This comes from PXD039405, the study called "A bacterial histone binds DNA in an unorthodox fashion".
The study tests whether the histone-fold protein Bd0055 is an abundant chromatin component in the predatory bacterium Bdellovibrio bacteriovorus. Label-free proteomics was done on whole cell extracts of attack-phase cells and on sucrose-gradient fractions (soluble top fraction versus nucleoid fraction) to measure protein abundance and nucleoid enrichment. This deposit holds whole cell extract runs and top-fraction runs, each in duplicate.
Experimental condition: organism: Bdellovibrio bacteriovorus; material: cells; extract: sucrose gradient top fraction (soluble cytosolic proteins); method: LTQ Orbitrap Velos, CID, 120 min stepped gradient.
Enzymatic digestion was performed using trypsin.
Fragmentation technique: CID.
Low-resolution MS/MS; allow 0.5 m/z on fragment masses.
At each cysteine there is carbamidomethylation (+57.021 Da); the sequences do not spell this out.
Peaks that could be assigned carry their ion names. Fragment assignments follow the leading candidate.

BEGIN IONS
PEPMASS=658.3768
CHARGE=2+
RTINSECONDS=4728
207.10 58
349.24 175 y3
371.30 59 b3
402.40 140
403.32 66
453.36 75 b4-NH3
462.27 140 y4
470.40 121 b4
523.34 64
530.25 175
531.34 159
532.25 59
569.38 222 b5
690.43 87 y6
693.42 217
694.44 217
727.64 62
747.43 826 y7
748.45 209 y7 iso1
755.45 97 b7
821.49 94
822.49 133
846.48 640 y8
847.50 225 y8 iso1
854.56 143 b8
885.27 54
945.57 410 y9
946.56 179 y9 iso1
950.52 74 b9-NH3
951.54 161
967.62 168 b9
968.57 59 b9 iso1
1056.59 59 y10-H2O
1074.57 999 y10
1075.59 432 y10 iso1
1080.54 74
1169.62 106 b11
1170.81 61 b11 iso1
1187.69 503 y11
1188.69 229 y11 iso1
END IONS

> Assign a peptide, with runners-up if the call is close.
1. KIEVVGEVISDK [0.99]